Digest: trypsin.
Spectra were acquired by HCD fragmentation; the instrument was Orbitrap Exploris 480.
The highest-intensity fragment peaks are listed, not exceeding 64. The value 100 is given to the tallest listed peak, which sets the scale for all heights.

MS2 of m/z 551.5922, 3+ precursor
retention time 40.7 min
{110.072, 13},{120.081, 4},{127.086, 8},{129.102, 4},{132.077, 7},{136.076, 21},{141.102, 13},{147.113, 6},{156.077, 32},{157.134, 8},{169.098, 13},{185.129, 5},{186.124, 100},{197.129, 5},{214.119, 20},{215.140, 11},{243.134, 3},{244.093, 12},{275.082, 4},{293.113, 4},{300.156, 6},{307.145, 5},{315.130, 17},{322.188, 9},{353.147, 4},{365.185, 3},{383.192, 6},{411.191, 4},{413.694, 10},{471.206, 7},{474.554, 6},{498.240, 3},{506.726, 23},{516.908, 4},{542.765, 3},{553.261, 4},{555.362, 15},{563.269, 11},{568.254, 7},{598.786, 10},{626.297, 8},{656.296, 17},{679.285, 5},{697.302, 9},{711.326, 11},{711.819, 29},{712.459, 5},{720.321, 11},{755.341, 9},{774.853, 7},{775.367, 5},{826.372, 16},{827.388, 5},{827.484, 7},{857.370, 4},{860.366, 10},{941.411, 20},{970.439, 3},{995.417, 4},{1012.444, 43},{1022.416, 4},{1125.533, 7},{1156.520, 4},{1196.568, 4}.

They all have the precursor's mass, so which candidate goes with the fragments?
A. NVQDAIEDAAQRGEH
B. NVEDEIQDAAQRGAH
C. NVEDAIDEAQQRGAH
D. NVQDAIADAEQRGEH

It is D, NVQDAIADAEQRGEH. The number of matched b and y ions is 12 for A, 3 for B, 3 for C and 18 for D.

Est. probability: 99%
Ion assignments: 186.124 a2, 1012.444 y9, 156.077 y1, 711.819 y13-17(2+), 506.726 y9(2+), 941.411 y8, 214.119 b2, 315.130 internal QDA, 656.296 y12(2+), 826.372 y7, 110.072 immonium H, 244.093 internal QD, 711.326 y13-18(2+), 563.269 y10(2+), 720.321 y13(2+), 598.786 y11(2+), 413.694 y7(2+), 755.341 y6, 626.297 y5, 157.134 internal AI-28, 471.206 y8(2+), 1125.533 y10, 300.156 internal DAI, 185.129 internal AI, 827.388 b8, 1196.568 y11, 995.417 y9-17, 498.240 y4